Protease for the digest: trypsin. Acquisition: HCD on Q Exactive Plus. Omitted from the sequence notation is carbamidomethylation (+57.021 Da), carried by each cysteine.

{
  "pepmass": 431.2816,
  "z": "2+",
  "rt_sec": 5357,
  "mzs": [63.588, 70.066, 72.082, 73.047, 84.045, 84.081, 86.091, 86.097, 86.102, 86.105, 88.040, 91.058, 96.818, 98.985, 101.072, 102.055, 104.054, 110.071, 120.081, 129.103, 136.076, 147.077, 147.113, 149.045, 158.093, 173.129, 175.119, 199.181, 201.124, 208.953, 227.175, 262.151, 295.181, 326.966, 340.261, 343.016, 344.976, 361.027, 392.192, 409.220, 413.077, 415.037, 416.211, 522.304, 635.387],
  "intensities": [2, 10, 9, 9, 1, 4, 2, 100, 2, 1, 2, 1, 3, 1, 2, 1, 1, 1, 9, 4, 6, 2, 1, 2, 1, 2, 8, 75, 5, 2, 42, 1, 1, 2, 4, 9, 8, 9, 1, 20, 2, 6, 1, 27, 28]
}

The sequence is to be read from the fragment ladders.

The neutral mass of the precursor (m/z 431.2816, 2+) is 860.549 Da.

y series, read from the C-terminus, starting from water plus a proton (19.018):
y1 175.119: +156.101 = R
y2 262.151: +87.032 = S
y3 409.220: +147.069 = F
y4 522.304: +113.084 = L/I
y5 635.387: +113.083 = L/I
Remainder from the last y ion to MH+: 226.17 = perhaps L/I + L/I

b series, reading in from the N-terminus, initial value a proton (1.007):
b2 227.175: +226.168 = perhaps L/I + L/I
b3 340.261: +113.086 = L/I

From these steps alone: [226.168 Da]LLFSR. Each L may be isoleucine.

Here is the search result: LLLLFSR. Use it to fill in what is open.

LL accounts for the 226.168 gap (calc. 226.168).
Calculated mass 860.548 Da; observed 860.549 Da.

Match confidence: 99%
Fragment ions:
- imm L/I, 86.10
- imm F, 120.08
- y_1-NH3, 158.09
- y_1, 175.12
- a_2, 199.18
- b_2, 227.18
- y_2, 262.15
- b_3, 340.26
- y_3-NH3, 392.19
- y_3, 409.22
- y_4, 522.30
- y_5, 635.39